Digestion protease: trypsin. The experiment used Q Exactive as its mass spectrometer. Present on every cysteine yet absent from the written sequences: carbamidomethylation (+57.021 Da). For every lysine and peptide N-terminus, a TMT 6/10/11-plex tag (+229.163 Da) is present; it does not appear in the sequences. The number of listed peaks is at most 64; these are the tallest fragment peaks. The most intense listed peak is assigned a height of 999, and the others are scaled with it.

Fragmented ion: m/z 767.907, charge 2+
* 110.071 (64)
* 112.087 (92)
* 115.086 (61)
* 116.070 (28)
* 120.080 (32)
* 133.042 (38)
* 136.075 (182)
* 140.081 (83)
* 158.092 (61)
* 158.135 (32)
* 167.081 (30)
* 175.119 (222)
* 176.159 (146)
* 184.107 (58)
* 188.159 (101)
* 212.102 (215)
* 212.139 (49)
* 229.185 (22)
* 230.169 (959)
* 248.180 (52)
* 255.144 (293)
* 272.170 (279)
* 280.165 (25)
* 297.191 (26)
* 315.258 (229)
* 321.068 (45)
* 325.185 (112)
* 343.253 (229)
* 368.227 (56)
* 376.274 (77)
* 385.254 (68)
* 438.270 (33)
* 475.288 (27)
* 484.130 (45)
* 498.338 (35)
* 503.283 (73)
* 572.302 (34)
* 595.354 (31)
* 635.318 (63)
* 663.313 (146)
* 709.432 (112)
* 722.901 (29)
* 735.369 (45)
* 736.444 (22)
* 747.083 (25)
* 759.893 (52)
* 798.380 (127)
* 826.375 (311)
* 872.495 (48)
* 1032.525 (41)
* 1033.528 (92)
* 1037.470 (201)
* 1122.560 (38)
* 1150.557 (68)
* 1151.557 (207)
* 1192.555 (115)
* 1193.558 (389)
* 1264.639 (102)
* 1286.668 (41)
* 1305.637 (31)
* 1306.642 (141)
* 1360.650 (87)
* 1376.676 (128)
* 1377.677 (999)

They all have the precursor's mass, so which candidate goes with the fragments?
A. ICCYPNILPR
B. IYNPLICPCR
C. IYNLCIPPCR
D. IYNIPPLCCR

It's A: ICCYPNILPR. Totals of matched b and y ions: 14 for A, 3 for B, 3 for C and 3 for D.

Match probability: 0.99
Fragment annotation: [(112.087, "R-NH3 immonium"), (133.042, "C(cam) immonium"), (136.075, "Y immonium"), (158.092, "y1-NH3"), (175.119, "y1"), (230.169, "whole tag"), (255.144, "y2-NH3"), (272.170, "y2"), (315.258, "a1"), (325.185, "internal PNI"), (343.253, "b1"), (368.227, "y3-NH3"), (385.254, "y3"), (438.270, "internal PNIL"), (475.288, "a2"), (484.130, "internal CCY"), (498.338, "y4"), (503.283, "b2"), (595.354, "y5-NH3"), (635.318, "a3"), (663.313, "b3"), (709.432, "y6"), (798.380, "a4"), (826.375, "b4"), (872.495, "y7"), (1032.525, "y8"), (1037.470, "b6"), (1122.560, "a7"), (1150.557, "b7"), (1192.555, "y9")]